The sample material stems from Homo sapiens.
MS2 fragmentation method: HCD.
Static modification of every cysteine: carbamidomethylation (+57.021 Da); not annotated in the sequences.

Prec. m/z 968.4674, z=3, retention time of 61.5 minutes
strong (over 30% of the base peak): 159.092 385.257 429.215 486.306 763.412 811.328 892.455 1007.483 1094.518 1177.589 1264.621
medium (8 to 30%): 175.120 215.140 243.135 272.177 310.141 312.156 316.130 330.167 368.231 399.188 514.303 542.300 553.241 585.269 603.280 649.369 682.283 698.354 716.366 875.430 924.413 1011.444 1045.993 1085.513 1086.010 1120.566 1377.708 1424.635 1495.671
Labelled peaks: 175.120 -> y1 +R; 385.257 -> y3 +PI; 486.306 -> y4 +T; 649.369 -> y5 +Y; 763.412 -> y6 +N; 892.455 -> y7 +E; 1007.483 -> y8 +D; 1120.566 -> y9 +L; 1177.589 -> y10 +G; 1264.621 -> y11 +S; 1377.708 -> y12 +I; 1045.993 -> y18++; 1094.518 -> y19++ +P; 243.135 -> b2 +LE; 429.215 -> b3 +W; 542.300 -> b4 +I; 716.366 -> b6 +SS; 368.231 -> y3-NH3; 875.430 -> y7-NH3; 1085.513 -> y19-H2O++; 1086.010 -> y19-NH3++; 698.354 -> b6-H2O; 215.140 -> a2; 514.303 -> a4; 310.141 -> PPN[+0.9840] internal; 312.156 -> EIS-H2O internal; 316.130 -> EW internal; 330.167 -> EIS internal; 553.241 -> PPN[+0.9840]GW internal; 682.283 -> PPN[+0.9840]GWE internal; 159.092 -> Imm-W
Rank 1: LEWISSPPN[+0.9840]GWEEISGLDENYTPIR
Est. probability: 0.99
Chemical formula: C131H191N31O44
Matched intensity: 85%
Bonds covered: 16 of 24
From protein: Ephrin type-A receptor 7 (EPHA7, Q15375)
Residues: 45-69
Taxon: Homo sapiens
Order not shown by the fragments: L1-E2, P8-E13, P23-I24